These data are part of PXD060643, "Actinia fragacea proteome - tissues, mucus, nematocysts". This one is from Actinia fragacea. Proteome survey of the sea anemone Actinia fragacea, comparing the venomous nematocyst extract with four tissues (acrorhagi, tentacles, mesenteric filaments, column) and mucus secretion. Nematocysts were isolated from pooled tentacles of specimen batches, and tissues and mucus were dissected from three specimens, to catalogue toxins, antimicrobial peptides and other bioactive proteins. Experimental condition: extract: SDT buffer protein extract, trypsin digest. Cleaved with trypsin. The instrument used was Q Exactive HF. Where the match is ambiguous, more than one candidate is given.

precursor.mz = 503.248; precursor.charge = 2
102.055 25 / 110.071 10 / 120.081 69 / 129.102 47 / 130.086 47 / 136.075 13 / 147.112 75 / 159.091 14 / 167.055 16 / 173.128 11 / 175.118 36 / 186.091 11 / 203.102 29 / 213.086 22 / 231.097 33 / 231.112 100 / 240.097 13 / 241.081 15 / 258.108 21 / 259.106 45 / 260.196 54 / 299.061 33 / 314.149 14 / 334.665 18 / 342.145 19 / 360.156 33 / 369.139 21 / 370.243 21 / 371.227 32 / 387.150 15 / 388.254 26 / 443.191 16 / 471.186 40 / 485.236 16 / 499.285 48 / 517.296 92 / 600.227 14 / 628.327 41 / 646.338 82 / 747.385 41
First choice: (-17.03)-QFTEEQLK (0.99)
Modifications: cyclisation to pyroglutamate on the N-terminus | Molecular formula: C45H68N10O16 | Theoretical neutral mass: 1004.4815 Da | Bonds covered: 6 of 7 | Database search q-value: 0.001 | Source protein: Myophilin-like isoform X1 (LOC116302598, A0A6P8IMJ4) | Protein positions: 157-164 | Precursor neutral mass: 1004.481 Da | Residues whose order the peaks leave open: Q1-F2
Explained peaks: 102.055 is immonium E | 120.081 is immonium F | 129.102 is y1-H2O | 130.086 is y1-NH3 | 147.112 is y1 | 203.102 is internal-TE-CO | 213.086 is internal-TE-H2O | 231.097 is internal-TE | 231.112 is a2 | 240.097 is internal-EQ-H2O | 258.108 is internal-EQ | 259.106 is b2 | 260.196 is y2 | 342.145 is b3-H2O | 360.156 is b3 | 369.139 is internal-EEQ-H2O | 370.243 is y3-H2O | 371.227 is y3-NH3 | 387.150 is internal-EEQ | 388.254 is y3 | 471.186 is b4-H2O | 499.285 is y4-H2O | 517.296 is y4 | 600.227 is b5-H2O | 628.327 is y5-H2O | 646.338 is y5 | 747.385 is y6